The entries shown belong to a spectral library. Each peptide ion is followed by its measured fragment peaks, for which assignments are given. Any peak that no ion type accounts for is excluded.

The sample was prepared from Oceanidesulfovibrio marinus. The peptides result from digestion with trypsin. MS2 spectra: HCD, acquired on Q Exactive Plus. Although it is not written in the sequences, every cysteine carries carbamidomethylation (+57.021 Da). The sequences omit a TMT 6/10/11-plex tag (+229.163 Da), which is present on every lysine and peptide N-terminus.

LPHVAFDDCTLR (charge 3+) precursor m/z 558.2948
(110.07 42) (H immonium)
(120.08 9) (F immonium)
(143.12 4) (int. VA-CO)
(171.11 4) (int. VA)
(175.12 11) (y1)
(230.17 10) (cleaved tag)
(289.19 100) (b3^2)
(338.72 23) (b4^2)
(343.25 31) (b1)
(374.24 16) (b5^2)
(440.31 27) (b2)
(549.28 13) (y4)
(549.37 6) (a3)
(577.37 42) (b3)
(664.31 14) (y5)
(779.33 14) (y6)
(926.40 22) (y7)
(997.44 33) (y8)
(1096.51 6) (y9)
Confidence in the match: almost certain, 99%

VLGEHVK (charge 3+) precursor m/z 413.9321
(102.06 8) (E immonium)
(110.07 100) (H immonium)
(209.14 5) (int. HV-CO)
(230.17 25) (cleaved tag)
(237.13 3) (int. HV)
(301.24 3) (a1)
(306.70 21) (y3^2)
(329.24 9) (b1)
(374.22 3) (b5-H2O^2)
(376.27 86) (y1)
(383.23 36) (b5^2)
(407.93 6) (precursor-H2O^3)
(442.32 7) (b2)
(475.34 56) (y2)
(499.34 14) (b3)
(600.39 12) (a4)
(628.39 57) (b4)
(765.45 5) (b5)
Confidence in the match: almost certain, 99%